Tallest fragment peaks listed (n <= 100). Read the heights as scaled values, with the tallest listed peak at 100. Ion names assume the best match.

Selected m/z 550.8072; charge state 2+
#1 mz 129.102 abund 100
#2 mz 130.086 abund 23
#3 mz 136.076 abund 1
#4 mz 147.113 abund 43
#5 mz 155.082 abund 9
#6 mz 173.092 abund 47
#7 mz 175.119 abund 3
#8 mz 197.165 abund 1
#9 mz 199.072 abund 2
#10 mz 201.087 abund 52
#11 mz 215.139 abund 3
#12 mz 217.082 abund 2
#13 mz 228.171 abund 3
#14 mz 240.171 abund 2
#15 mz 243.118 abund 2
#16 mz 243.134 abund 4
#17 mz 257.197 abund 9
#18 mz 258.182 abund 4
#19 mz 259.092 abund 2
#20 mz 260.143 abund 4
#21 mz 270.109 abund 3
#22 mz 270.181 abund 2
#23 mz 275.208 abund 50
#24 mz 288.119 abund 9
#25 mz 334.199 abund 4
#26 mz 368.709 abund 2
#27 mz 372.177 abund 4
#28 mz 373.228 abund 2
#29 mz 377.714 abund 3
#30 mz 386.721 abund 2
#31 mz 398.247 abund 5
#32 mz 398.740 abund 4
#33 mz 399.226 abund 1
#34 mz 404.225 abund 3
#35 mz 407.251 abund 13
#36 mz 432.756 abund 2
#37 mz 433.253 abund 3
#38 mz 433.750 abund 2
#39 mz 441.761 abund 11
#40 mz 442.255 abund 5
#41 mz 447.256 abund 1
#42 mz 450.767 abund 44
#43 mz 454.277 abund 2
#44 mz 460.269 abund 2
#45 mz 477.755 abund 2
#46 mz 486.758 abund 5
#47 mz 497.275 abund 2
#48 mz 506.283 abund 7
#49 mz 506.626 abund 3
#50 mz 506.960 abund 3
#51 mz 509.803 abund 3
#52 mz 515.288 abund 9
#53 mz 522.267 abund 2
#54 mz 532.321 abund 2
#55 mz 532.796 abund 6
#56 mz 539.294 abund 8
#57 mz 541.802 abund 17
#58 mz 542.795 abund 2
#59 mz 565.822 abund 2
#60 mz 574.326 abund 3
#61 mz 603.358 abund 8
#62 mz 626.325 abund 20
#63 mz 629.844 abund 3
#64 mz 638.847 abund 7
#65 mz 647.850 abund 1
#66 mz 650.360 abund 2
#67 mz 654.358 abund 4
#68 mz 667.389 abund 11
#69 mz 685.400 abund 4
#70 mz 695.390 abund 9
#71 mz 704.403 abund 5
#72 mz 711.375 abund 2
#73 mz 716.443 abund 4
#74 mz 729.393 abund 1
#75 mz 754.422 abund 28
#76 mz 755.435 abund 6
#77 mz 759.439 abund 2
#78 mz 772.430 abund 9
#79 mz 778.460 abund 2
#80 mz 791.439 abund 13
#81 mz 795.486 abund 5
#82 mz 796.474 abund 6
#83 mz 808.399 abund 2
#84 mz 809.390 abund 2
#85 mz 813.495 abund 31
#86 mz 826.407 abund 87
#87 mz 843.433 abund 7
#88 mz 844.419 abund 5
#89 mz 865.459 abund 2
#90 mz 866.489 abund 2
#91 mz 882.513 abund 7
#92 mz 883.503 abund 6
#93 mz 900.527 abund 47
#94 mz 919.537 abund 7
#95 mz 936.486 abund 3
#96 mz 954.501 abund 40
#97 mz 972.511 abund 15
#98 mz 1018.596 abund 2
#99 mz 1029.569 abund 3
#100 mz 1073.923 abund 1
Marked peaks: {"147.113": "y1", "275.208": "y2", "447.256": "y4", "603.358": "y5", "716.443": "y6", "813.495": "y7", "407.251": "y7²⁺", "900.527": "y8", "450.767": "y8²⁺", "1029.569": "y9", "515.288": "y9²⁺", "201.087": "b2", "288.119": "b3", "654.358": "b6", "711.375": "b7", "826.407": "b8", "954.501": "b9", "477.755": "b9²⁺", "129.102": "y1-H2O", "130.086": "y1-NH3", "257.197": "y2-H2O", "258.182": "y2-NH3", "795.486": "y7-H2O", "796.474": "y7-NH3", "398.247": "y7-H2O²⁺", "398.740": "y7-NH3²⁺", "882.513": "y8-H2O", "883.503": "y8-NH3", "441.761": "y8-H2O²⁺", "442.255": "y8-NH3²⁺", "506.283": "y9-H2O²⁺", "270.109": "b3-H2O", "808.399": "b8-H2O", "936.486": "b9-H2O", "173.092": "a2", "541.802": "parent-H2O²⁺", "199.072": "ES-H2O internal", "217.082": "ES internal", "454.277": "SPLR internal", "539.294": "PLRGD internal", "667.389": "PLRGDK internal"}
Best match: AESPLRGDKK [99%]
PTMs: none
Bond coverage: 9 of 9
Stretches of unproven order: none

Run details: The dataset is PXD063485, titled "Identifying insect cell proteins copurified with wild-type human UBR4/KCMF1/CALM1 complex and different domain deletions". The sample was taken from Trichoplusia ni. Conditions of this sample: strain: High Five cells; material: purified recombinant human UBR4/KCMF1/CALM1 complex with copurified insect proteins; extract: HisTrap affinity and size-exclusion purification. Digestion was done with Asp-N. Precursors were fragmented using HCD; instrument: Orbitrap Exploris 480.